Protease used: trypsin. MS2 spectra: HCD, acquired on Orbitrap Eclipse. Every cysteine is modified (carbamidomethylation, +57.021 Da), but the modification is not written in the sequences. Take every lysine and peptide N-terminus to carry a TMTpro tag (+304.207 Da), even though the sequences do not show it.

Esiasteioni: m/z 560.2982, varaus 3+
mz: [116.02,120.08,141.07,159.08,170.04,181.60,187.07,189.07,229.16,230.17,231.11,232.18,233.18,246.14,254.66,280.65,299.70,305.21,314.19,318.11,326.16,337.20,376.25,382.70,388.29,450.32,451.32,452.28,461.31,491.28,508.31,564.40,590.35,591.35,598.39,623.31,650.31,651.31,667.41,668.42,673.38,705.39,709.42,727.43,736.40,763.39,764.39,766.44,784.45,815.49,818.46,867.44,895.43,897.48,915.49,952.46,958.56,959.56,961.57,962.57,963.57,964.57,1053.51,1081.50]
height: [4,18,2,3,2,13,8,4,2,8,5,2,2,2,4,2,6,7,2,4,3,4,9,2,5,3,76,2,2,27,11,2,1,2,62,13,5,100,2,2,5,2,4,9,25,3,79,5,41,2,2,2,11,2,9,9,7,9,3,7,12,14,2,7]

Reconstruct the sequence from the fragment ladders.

The precursor has m/z 560.2982 and charge 3+, which gives a neutral mass of 1677.873 Da.

y fragments, read from the C-terminus, starting with one water and one proton (19.018):
y1 451.32: +432.30 = K(+304.21)
y2 598.39: +147.07 = F
y3 727.43: +129.04 = E
y4 784.45: +57.02 = G
y5 915.49: +131.04 = M
MH+ exceeds the last y ion by 763.39, corresponding to a gap (residues unknown)

Start at 1.007 (a proton) and follow the b series from the N-terminus:
b1 376.25: +375.24 = A with the terminal +304.21
b2 491.28: +115.03 = D
b3 651.31: +160.03 = C(+57.02)
b4 764.39: +113.08 = L/I
b5 895.43: +131.04 = M
b6 952.46: +57.03 = G
b7 1081.50: +129.04 = E
From the end of the b ladder to the whole peptide (MH+, less water): 579.37 = a gap (could be F + K(+304.21), in either order)

matched_peptide = ADCLMGEFK; calculated_mass = 1677.872 Da. These steps cannot tell L from I.

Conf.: firm
Peak labels:
651.31: b3
764.39: b4
451.32: y1
598.39: y2
784.45: y4
491.28: b2
736.40: a4
120.08: immonium F
623.31: a3
895.43: b5
727.43: y3
376.25: b1
952.46: b6
915.49: y5
187.07: internal GE
305.21: tag ion
1081.50: b7
299.70: y2^2
766.44: y4-H2O
189.07: internal MG
318.11: internal MGE
709.42: y3-H2O
159.08: internal GE-CO
867.44: a5
1053.51: a7
897.48: y5-H2O